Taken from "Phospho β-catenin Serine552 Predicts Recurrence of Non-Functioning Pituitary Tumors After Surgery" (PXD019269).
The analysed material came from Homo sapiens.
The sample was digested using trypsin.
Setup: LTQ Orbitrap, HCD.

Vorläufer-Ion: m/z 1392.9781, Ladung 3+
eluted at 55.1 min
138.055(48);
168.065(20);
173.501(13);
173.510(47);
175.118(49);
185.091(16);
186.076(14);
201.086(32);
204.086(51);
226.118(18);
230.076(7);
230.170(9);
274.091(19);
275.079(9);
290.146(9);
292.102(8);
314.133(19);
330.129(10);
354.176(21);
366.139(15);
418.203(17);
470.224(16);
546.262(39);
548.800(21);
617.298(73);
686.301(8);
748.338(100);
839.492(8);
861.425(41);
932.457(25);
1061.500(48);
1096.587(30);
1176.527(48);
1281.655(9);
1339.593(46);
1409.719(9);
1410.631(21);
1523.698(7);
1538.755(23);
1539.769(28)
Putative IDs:
1. (ac)-AAEEPQQQK(tmt)QEPLGSDSEGVNC(cam)LAYDEAIMAQQDR - near certain
Modified residues: acetylation on the N-terminus, a TMT 6/10/11-plex tag on K9 and carbamidomethylation on C22
Monoisotopic mass: 4175.9215 Da
Explained intensity: 71%
Cleavages seen: 18 of 34
Stretches of unproven order: A1-A2, E4-K9, P12-C22
Ions assigned: 175.12 -> y1 | 185.09 -> b2 | 201.09 -> int AE | 226.12 -> int PQ | 230.17 -> tag ion | 275.08 -> int NC(cam) | 290.15 -> y2 | 314.13 -> b3 | 330.13 -> int AEE | 354.18 -> int PQQ | 418.20 -> y3 | 470.22 -> int PLGSD | 546.26 -> y4 | 617.30 -> y5 | 748.34 -> y6 | 839.49 -> int PQQQK(tmt) | 861.43 -> y7 | 932.46 -> y8 | 1061.50 -> y9 | 1176.53 -> y10 | 1281.66 -> b9 | 1339.59 -> y11 | 1409.72 -> b10 | 1410.63 -> y12 | 1523.70 -> y13 | 1538.76 -> b11 | 1539.77 -> b11+i